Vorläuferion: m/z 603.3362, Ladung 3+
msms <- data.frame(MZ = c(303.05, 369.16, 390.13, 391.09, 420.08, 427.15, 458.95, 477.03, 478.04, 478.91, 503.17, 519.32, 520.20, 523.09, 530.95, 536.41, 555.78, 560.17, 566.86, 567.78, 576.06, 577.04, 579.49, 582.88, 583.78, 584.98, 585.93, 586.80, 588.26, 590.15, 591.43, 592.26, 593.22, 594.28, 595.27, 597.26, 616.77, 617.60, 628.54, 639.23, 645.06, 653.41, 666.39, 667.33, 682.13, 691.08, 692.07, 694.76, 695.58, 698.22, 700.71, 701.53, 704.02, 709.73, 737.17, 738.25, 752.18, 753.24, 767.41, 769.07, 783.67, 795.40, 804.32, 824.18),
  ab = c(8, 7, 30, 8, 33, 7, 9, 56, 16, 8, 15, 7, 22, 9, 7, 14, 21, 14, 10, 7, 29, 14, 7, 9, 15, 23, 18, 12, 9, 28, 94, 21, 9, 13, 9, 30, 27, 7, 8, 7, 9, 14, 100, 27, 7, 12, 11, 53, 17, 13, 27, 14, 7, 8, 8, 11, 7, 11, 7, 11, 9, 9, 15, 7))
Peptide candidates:
#1 LSLLSALASQSFSLSQR: 0.99
Modifications: none; Chemical formula: C79H134N22O26; Cleavages seen: 11 of 16; Order not shown by the fragments: L1-S2, S5-L7, Q16-R17
Peak labels: y2 at 303.05; y6^2 at 369.16; y3 at 390.13; y3 iso1 at 391.09; b4 at 427.15; y8^2 at 477.03; y4 at 503.17; y9^2 at 520.20; b11^2 at 536.41; y10^2 at 555.78; y5 at 590.15; p-H2O^3 at 597.26; b13^2 at 653.41; b7 at 698.22; b14^2 at 709.73; y6 at 737.17; b15^2 at 753.24; y15^2 at 804.32; y7 at 824.18

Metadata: Enzyme used for proteolysis: trypsin. The fragmentation method was CID. Fragment masses are of low resolution, good to about 0.5 m/z.